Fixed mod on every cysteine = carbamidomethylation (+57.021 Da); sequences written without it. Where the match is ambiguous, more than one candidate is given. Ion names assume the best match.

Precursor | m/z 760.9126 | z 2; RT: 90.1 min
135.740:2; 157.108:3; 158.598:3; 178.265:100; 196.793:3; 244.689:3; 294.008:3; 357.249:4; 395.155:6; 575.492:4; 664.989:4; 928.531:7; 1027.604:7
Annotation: y3+ at 357.25 | b4+ at 395.16 | y8+ at 928.53 | y9+ at 1027.60
Best hit: [-17.0265]-QAPDVVLDTLEPLK (confidence 90%)
Modifications: cyclisation to pyroglutamate on the N-terminus
Elemental formula: C69H113N15O23
Mass error: -1.8 ppm
Cleavages seen: 4 of 13
Protein: SLIT-ROBO Rho GTPase-activating protein 3 (SRGAP3, A0A096NA88)
Location: 986-999
Neutral mass: 1519.811 Da
Order not shown by the fragments: Q1-D4, L7-E11, P12-K14

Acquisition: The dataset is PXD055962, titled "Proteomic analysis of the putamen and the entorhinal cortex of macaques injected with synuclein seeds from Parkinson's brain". Protein digestion was performed with trypsin. Note that the data were acquired on Orbitrap Fusion Lumos with HCD fragmentation.